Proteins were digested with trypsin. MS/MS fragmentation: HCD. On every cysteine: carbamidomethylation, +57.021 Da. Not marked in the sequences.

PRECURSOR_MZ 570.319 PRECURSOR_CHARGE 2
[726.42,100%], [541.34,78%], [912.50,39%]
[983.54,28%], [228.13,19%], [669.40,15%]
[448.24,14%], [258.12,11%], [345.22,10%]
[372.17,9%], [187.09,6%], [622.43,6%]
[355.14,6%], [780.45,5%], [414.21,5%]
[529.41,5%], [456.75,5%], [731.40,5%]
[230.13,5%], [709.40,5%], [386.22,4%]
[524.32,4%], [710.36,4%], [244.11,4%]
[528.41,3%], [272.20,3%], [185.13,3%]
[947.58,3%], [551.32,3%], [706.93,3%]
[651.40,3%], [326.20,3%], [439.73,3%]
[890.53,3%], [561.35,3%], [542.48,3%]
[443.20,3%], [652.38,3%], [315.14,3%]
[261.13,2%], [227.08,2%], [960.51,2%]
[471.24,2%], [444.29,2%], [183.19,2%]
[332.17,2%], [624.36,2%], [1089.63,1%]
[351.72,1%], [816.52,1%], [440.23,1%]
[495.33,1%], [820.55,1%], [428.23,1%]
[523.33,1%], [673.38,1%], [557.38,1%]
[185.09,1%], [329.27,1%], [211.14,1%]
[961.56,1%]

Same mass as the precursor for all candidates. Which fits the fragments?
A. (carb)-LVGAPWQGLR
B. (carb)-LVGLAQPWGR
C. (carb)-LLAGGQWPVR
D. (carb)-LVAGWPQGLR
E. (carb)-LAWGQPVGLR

E, (carb)-LAWGQPVGLR. Matched b and y fragment ions: 2 for A, 1 for B, 1 for C, 2 for D and 11 for E.

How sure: 99%
Peak annotations: 228.13 b2, 230.13 int. AW-CO, 244.11 int. WG, 258.12 int. AW, 315.14 int. AWG, 345.22 y3, 372.17 int. WGQ, 386.22 a3, 414.21 b3, 443.20 int. AWGQ, 444.29 y4, 448.24 y8-NH3++, 456.75 y8++, 471.24 b4, 524.32 y5-NH3, 541.34 y5, 652.38 y6-NH3, 669.40 y6, 709.40 y7-NH3, 726.42 y7, 912.50 y8, 983.54 y9